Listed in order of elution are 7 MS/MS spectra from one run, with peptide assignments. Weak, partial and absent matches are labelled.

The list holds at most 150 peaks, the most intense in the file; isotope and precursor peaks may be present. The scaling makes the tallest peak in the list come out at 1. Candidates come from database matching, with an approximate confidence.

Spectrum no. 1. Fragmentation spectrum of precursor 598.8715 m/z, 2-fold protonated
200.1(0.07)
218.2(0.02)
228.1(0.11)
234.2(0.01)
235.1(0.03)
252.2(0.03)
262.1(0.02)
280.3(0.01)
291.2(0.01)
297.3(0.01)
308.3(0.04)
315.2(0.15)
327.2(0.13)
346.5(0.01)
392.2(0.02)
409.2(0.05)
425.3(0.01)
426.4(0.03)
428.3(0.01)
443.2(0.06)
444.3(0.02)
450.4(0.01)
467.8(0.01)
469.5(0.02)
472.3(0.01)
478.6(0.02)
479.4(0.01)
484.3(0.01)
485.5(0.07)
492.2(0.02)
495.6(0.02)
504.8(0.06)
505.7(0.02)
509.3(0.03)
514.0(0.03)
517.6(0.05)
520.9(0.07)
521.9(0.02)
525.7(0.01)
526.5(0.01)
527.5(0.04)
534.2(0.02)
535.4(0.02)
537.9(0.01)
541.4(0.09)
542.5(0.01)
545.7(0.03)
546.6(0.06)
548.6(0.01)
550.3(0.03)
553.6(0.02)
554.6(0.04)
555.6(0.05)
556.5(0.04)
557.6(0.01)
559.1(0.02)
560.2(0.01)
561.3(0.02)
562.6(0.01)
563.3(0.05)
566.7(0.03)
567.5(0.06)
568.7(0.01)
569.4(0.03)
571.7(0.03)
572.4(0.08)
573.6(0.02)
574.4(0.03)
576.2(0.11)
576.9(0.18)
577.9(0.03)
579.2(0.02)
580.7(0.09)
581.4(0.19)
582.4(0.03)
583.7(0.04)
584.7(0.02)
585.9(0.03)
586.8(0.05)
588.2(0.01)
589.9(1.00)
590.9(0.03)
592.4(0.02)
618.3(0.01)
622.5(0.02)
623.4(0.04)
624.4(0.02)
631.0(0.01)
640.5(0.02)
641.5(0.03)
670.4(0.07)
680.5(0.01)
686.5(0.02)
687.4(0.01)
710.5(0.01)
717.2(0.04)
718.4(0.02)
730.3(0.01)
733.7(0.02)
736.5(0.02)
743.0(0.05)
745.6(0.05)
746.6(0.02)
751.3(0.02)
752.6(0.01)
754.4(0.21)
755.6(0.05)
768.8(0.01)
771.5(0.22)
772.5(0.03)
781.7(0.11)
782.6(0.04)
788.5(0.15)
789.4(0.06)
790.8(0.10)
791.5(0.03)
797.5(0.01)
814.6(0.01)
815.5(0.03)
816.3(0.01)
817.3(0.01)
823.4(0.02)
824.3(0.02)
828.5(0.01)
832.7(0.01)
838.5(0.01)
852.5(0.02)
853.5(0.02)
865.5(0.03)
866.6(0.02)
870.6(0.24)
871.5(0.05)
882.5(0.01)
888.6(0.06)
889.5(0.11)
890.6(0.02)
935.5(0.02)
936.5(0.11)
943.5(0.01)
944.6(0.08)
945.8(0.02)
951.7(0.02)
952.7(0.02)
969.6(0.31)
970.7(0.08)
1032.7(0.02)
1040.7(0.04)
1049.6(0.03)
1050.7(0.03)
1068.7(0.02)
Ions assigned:
  315.2 y3 +PAK
  670.4 y6 +NLK
  771.5 y7 +T
  870.6 y8 +V
  969.6 y9 +V
  1040.7 y10 +A
  228.1 b2 +[+57.0215]-VA
  327.2 b3 +V
  641.5 b6 +VTN
  754.4 b7 +L
  1050.7 b10 +KPA
  509.3 b5-H2O
  623.4 b6-H2O
  736.5 b7-H2O
  865.5 b8-NH3
  589.9 precursor-H2O²⁺
  624.4 b6-H2O M+1
  772.5 y7 M+1
  866.6 b8-NH3 M+1
  871.5 y8 M+1
  970.7 y9 M+1
Likeliest peptide: [+57.0215]-VAVVTNLKPAK (high)

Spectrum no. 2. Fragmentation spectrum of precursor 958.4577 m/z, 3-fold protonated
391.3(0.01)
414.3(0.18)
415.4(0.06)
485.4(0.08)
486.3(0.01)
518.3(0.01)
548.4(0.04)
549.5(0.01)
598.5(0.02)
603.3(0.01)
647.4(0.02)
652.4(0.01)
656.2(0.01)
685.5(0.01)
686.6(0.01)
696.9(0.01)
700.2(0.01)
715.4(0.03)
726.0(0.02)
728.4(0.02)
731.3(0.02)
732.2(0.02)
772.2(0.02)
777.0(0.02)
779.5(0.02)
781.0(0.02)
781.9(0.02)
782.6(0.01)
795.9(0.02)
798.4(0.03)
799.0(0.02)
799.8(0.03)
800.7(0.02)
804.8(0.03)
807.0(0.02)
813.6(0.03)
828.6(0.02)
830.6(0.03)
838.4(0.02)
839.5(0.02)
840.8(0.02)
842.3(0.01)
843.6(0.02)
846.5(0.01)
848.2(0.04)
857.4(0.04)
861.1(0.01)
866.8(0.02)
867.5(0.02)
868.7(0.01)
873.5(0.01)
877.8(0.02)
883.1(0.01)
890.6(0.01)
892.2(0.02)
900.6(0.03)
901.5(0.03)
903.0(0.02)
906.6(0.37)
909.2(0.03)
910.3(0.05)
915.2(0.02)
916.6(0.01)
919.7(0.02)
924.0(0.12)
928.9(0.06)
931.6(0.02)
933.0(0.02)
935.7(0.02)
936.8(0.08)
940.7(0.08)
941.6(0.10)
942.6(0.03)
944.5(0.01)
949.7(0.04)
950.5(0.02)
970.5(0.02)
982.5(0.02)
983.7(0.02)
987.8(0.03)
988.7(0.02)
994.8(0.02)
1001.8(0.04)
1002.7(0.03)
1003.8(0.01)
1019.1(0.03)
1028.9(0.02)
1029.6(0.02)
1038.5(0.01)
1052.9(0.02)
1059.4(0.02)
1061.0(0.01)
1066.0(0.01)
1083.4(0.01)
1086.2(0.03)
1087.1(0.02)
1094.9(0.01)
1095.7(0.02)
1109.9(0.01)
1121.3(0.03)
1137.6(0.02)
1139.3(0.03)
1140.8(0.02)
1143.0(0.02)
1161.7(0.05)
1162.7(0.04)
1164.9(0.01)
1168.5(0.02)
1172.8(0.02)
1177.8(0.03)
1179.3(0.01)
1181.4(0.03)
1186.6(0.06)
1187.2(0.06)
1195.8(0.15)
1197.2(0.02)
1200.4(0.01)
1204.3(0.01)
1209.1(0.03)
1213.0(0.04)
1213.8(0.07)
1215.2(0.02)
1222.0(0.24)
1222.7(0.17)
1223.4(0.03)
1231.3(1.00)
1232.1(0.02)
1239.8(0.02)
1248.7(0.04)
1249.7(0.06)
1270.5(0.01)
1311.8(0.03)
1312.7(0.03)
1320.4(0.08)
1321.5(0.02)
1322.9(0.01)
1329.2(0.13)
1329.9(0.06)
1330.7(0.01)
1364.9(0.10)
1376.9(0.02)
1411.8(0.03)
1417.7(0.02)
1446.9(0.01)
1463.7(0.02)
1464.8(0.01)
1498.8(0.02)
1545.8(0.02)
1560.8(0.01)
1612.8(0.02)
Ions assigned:
  414.3 y4
  485.4 y5 +A
  598.5 y6 +L
  900.6 y9 +TNS
  1001.8 y10 +T
  1161.7 y11 +C[+57.0215]
  1248.7 y12 +S
  1463.7 y15 +SGA
  1197.2 y24²⁺
  1329.9 y26²⁺ +HQ
  1311.8 b12
  813.6 b16²⁺
  1222.0 b24-H2O²⁺ or b24-NH3²⁺
  415.4 y4 M+1
  486.3 y5 M+1
  1002.7 y10 M+1
  1162.7 y11 M+1
  1312.7 b12 M+1
  1464.8 y15 M+1
Likeliest peptide: TNHQELDGSETVVSGASC[+57.0215]TTNSLAPVAK (very high)

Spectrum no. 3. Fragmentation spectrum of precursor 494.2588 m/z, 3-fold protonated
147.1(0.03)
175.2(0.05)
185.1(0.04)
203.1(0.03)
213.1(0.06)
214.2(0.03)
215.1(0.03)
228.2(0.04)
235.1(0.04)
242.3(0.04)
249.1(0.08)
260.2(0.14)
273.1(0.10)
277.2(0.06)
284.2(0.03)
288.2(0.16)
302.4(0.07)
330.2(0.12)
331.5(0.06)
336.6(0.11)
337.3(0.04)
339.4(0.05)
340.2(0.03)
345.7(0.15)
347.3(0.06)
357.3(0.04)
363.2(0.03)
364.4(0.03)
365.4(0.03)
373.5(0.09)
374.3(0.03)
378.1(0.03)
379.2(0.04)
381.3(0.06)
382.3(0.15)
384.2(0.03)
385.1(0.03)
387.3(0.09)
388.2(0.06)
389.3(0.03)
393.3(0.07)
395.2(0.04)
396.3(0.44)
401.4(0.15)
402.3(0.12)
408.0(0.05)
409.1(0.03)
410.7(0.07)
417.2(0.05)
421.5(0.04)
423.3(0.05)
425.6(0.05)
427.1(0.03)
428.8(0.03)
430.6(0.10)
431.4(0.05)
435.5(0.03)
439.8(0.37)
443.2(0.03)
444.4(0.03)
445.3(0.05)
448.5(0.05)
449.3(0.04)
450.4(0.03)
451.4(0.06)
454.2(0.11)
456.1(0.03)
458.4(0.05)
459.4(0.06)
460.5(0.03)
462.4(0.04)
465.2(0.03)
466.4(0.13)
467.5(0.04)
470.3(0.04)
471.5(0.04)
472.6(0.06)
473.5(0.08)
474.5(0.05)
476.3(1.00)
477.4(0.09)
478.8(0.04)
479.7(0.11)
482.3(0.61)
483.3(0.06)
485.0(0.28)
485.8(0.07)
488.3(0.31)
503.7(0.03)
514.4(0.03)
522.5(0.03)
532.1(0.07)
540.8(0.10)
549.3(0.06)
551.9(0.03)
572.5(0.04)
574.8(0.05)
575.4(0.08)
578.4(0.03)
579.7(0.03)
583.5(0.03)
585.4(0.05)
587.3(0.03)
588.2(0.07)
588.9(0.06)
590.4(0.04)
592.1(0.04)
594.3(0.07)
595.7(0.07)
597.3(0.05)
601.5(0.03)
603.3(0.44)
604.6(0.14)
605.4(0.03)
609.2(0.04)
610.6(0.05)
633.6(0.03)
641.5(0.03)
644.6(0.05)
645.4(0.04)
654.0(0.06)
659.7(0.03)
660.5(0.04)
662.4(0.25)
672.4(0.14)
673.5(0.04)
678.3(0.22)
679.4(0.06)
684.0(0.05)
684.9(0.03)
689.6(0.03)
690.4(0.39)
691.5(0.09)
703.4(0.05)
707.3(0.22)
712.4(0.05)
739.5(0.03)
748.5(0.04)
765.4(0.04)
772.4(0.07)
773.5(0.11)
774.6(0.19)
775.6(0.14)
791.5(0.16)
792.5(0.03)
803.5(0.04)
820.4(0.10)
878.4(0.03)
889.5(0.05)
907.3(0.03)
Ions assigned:
  175.2 y1 +R
  288.2 y2 +I
  401.4 y3 +L
  488.3 y4 +S
  603.3 y5 +D
  690.4 y6 +S
  345.7 y6²⁺
  803.5 y7 +L
  604.6 y10²⁺ +FEE
  273.1 b2 +[+57.0215]-SK
  549.3 b4 +FE
  678.3 b5 +E
  791.5 b6 +L
  396.3 b6²⁺
  878.4 b7 +S
  439.8 b7²⁺
  540.8 b9²⁺ +DS
  387.3 b6-H2O²⁺
  679.4 b5 M+1
  691.5 y6 M+1
  792.5 b6 M+1
Likeliest peptide: [+57.0215]-SKFEELSDSLIR (low); or SK[+57.0215]FEELSDSLIR (very low)
Positional isomers that this scan does not fully resolve.

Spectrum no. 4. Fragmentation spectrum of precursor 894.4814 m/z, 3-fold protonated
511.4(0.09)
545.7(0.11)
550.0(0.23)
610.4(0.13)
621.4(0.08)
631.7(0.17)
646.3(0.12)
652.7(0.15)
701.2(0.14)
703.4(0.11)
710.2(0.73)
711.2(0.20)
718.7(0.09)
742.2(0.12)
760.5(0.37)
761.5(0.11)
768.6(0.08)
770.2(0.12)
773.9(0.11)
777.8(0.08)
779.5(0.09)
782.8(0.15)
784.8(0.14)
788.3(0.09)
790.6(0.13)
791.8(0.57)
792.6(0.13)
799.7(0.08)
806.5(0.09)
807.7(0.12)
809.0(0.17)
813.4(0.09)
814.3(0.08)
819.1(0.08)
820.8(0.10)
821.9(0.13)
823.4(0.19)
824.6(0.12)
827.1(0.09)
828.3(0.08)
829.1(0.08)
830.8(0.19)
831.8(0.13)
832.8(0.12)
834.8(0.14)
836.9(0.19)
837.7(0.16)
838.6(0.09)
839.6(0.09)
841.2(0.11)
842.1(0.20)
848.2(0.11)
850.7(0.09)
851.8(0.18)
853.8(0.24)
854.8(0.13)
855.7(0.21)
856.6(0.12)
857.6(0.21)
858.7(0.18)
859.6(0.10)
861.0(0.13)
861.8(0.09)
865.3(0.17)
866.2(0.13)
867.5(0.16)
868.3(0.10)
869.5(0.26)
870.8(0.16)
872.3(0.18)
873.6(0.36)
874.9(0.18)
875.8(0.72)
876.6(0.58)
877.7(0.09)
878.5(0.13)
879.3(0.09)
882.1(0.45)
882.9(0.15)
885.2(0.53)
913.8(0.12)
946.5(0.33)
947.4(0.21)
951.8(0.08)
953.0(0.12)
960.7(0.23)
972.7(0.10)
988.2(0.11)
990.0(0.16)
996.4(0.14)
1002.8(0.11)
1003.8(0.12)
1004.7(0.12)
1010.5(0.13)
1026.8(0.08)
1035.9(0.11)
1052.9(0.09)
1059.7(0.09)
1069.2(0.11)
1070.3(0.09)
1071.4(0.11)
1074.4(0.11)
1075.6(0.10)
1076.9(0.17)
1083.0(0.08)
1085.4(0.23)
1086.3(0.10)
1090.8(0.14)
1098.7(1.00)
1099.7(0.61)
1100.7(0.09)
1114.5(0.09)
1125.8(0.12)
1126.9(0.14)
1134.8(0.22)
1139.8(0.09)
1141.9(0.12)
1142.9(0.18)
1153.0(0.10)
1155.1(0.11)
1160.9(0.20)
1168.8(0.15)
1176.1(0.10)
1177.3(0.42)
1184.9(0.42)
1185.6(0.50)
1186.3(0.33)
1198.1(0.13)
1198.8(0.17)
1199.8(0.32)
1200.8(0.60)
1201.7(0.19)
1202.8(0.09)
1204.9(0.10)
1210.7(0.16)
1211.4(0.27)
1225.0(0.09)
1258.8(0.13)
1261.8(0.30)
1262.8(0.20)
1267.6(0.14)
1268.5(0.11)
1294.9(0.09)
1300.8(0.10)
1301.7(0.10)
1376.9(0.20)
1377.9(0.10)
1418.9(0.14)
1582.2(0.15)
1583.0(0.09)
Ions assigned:
  703.4 y6
  760.5 y7 +G
  873.6 y8 +L
  1098.7 y10 +PQ
  1261.8 y11 +Y
  1376.9 y12 +D
  1035.9 y18²⁺
  1141.9 y20²⁺ +LV
  511.4 b6
  652.7 b13²⁺
  1418.9 b14 +D
  710.2 b14²⁺
  791.8 b15²⁺ +Y
  960.7 b18²⁺ +PQL
  972.7 b10-H2O
  761.5 y7 M+1
  1099.7 y10 M+1
  1262.8 y11 M+1
  1377.9 y12 M+1
Likeliest peptide: GVGALLVKDHVTLDYPQLGGEQELK as its M+2 isotope (low); or GVGALLVKDHVTLDYPQ[+0.9840]LGGEQELK as its M+1 isotope (very low)
The 1 Da shift has two readings: isotope or deamidation.

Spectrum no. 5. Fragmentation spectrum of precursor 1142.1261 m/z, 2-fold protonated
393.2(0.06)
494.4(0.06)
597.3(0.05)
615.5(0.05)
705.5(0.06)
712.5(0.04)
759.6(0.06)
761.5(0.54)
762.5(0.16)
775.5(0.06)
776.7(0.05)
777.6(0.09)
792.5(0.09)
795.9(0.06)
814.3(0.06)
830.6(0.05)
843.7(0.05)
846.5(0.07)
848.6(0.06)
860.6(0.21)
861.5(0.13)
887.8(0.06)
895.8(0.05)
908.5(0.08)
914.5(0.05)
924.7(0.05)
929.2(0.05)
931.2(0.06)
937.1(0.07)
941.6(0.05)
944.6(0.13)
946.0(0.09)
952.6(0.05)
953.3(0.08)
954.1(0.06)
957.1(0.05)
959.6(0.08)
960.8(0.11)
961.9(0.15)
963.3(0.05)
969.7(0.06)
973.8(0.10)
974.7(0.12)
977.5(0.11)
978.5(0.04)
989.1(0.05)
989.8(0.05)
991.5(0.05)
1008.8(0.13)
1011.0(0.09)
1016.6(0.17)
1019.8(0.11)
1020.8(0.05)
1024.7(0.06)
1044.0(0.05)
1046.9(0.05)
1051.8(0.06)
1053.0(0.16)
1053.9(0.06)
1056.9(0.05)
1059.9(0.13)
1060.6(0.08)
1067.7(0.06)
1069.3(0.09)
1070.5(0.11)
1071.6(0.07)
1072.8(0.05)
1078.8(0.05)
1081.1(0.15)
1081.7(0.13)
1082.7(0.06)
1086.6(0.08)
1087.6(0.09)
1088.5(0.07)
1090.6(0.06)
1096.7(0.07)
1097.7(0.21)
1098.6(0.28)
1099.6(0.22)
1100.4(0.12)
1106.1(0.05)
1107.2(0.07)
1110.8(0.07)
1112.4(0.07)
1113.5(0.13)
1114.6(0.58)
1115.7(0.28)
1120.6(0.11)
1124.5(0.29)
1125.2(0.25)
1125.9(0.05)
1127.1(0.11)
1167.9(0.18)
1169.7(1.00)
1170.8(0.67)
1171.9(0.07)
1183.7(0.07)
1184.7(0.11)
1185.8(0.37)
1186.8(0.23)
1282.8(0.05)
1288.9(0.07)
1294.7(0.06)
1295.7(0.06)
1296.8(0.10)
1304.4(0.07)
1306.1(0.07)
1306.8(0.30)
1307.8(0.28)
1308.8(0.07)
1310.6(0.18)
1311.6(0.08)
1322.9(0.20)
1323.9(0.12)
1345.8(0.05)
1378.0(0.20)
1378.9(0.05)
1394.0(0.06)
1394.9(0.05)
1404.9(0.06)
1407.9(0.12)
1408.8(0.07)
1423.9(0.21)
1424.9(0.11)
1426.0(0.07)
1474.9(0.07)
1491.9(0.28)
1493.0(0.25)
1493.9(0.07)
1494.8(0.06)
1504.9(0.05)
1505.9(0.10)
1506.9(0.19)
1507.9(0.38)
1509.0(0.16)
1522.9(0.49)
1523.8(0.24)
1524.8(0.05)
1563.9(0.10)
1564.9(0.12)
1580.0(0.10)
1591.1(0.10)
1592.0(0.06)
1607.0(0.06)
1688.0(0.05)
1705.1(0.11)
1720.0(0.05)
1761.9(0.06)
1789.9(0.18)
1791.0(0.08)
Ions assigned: none
Likeliest peptide: no reliable match

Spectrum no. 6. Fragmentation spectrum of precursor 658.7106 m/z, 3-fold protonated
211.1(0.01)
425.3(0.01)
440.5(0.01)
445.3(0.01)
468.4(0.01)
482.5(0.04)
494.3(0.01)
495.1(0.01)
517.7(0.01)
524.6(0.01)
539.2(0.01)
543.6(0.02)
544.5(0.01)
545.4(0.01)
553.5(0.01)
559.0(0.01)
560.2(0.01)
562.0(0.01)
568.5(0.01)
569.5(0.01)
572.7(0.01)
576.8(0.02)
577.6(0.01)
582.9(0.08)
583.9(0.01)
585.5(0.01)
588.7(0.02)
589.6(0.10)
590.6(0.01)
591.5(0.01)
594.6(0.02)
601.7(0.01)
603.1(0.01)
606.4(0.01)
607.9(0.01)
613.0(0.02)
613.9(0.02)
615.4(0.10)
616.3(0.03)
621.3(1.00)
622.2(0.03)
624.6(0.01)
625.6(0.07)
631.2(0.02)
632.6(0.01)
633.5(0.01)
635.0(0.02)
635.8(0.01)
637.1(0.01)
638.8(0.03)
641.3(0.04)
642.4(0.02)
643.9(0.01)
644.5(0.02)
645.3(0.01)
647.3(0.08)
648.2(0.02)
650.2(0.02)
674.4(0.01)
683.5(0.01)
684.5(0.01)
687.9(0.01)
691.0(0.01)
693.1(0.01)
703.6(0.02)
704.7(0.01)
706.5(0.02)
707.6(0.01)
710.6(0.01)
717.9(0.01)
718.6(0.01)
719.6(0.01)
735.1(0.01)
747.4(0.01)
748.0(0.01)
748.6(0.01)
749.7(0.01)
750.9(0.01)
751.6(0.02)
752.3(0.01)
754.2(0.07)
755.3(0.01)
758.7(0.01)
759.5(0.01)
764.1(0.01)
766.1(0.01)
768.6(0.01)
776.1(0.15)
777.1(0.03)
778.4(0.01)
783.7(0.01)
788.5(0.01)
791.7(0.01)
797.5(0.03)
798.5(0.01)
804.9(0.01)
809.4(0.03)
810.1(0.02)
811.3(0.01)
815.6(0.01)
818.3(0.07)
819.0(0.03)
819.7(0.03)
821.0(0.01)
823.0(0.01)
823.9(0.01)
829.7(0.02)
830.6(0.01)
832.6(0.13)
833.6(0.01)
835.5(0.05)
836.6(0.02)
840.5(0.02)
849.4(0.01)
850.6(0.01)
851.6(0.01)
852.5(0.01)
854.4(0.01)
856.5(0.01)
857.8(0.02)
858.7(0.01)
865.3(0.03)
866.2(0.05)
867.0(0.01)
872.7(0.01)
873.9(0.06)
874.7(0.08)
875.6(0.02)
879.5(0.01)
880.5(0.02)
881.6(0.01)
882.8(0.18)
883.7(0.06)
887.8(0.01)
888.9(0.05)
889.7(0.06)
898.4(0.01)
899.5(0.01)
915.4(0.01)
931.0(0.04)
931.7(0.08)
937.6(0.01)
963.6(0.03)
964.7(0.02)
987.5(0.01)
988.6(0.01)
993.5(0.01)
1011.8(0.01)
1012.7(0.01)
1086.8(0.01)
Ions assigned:
  835.5 y7
  963.6 y8 +K
  482.5 y8²⁺
  589.6 y10²⁺ +TI
  703.6 y12²⁺ +LD
  754.2 y13²⁺ +T
  882.8 y15²⁺ +QE
  931.0 y16²⁺ +P
  621.3 y16³⁺
  797.5 b7
  635.0 b11²⁺
  582.9 y15-H2O³⁺
  615.4 y16-H2O³⁺ or y16-NH3³⁺
  798.5 b7 M+1
  836.6 y7 M+1
  964.7 y8 M+1
Likeliest peptide: LPQETLDTIKEYLIAVK (very high)

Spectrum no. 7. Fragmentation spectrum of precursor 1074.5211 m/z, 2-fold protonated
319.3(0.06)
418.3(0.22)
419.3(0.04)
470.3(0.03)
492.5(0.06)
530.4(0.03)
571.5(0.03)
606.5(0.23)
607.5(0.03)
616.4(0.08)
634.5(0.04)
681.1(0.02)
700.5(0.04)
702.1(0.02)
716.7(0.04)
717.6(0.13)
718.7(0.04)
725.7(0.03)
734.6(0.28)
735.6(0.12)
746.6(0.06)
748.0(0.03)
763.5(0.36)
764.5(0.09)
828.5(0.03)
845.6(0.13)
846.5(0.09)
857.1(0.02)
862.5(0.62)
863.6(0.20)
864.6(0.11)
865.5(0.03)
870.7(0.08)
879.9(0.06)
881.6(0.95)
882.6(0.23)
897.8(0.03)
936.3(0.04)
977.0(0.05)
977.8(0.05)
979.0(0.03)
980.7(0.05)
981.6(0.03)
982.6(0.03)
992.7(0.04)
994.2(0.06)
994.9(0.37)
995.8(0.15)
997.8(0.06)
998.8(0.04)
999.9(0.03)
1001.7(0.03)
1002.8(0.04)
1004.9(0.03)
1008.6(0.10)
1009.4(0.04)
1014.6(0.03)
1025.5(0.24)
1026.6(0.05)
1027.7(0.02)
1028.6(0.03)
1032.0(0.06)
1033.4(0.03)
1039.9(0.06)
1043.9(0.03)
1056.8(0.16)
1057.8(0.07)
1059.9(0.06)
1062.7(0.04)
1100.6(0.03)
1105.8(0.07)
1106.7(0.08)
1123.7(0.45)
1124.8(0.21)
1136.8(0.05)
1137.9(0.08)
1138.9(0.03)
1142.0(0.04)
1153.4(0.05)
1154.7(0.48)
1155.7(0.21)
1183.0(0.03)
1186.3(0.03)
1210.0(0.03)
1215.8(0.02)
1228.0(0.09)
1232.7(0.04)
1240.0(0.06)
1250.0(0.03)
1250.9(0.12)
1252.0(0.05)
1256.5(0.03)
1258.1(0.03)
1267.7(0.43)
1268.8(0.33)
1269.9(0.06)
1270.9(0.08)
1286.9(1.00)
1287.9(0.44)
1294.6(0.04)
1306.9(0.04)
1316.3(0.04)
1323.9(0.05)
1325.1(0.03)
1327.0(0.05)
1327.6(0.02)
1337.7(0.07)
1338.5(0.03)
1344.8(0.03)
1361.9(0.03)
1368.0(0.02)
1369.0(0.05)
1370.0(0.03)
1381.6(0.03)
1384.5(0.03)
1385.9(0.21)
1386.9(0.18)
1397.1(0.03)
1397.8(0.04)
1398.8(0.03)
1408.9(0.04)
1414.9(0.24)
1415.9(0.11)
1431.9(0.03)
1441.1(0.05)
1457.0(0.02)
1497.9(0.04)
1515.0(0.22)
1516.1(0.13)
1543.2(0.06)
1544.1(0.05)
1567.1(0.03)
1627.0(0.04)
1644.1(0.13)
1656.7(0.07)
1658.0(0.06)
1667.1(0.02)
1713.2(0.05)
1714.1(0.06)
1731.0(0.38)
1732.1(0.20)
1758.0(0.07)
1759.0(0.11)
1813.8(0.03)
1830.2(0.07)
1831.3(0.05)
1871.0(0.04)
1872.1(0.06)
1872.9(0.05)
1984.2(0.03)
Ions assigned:
  492.5 y4
  606.5 y5 +N
  734.6 y6 +Q
  881.6 y7 +F
  994.9 y8 +I
  1123.7 y9 +E
  1286.9 y10 +Y
  1385.9 y11 +V
  1515.0 y12 +E
  1644.1 y13 +E
  1731.0 y14 +S
  1830.2 y15 +V
  319.3 b2 +[+57.0215]-FN
  418.3 b3 +V
  634.5 b5 +SE
  763.5 b6 +E
  862.5 b7 +V
  1025.5 b8 +Y
  1154.7 b9 +E
  1267.7 b10 +I
  1414.9 b11 +F
  1758.0 b14 +QNT
  717.6 y6-NH3
  1105.8 y9-H2O
  1106.7 y9-NH3
  1497.9 y12-NH3
  616.4 b5-H2O
  746.6 b6-NH3
  845.6 b7-NH3
  1008.6 b8-NH3
  1397.8 b11-NH3
  1871.0 b15-H2O
  1984.2 b16-H2O
  419.3 b3 M+1
  607.5 y5 M+1
  718.7 y6-NH3 M+1
  735.6 y6 M+1
  764.5 b6 M+1
  882.6 y7 M+1
  995.8 y8 M+1
  1026.6 b8 M+1
  1124.8 y9 M+1
  1155.7 b9 M+1
  1268.8 b10 M+1
  1287.9 y10 M+1
  1386.9 y11 M+1
  1398.8 b11-NH3 M+1
  1415.9 b11 M+1
  1516.1 y12 M+1
  1732.1 y14 M+1
  1831.3 y15 M+1
Likeliest peptide: [+57.0215]-FNVSEEVYEIFQNTMLK (moderate)

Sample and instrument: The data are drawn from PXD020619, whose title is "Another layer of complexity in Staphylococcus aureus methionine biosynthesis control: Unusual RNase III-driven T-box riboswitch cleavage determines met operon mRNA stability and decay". Organism: Staphylococcus aureus subsp. aureus str. Newman. Conditions of this sample: strain: Newman; material: cells; medium: chemically defined medium without methionine; treatment: methionine addition after methionine deprivation; dose: 10 mM methionine; time: 60 min after methionine addition; method: Orbitrap Elite, label-free. The protein sample was treated with trypsin for digestion. Frag. method: CID. Fragments were measured at unit resolution, so match them within 0.5 m/z.